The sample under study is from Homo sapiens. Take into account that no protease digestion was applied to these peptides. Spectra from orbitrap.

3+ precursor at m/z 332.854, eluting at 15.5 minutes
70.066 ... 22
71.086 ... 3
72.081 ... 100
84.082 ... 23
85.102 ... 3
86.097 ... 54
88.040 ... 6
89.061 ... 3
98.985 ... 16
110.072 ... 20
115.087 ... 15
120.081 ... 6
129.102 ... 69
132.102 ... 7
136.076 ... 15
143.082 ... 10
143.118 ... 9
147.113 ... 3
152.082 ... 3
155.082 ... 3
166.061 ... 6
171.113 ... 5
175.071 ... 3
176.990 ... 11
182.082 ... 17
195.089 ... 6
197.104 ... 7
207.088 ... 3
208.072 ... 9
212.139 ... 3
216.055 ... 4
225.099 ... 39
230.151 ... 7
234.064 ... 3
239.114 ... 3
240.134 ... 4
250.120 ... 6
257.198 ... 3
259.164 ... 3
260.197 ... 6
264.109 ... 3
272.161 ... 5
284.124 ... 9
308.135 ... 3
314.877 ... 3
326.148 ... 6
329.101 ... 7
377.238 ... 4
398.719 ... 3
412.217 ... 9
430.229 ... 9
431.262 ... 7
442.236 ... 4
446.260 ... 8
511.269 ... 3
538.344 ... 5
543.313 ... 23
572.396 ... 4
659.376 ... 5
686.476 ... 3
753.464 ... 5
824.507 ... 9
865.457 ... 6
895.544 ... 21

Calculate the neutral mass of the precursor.
995.540 Da, from (m/z − 1.00728) × 3.

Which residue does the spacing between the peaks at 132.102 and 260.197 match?
The peaks are 128.095 apart, matching lysine (K) with residue mass 128.095.

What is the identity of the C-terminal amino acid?
That is leucine or isoleucine (L/I).

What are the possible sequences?
SHTKPGEKL
Estimated confidence: 0.99

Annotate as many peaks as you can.
70.066 [immonium P]; 84.082 [immonium K-NH3]; 86.097 [immonium L/I]; 110.072 [immonium H]; 132.102 [y1]; 197.104 [a2]; 207.088 [b2-H2O]; 225.099 [b2]; 260.197 [y2]; 272.161 [y5^2]; 284.124 [int. PGE]; 308.135 [b3-H2O]; 326.148 [b3]; 412.217 [int. KPGE]; 446.260 [y4]; 543.313 [y5]; 865.457 [b8]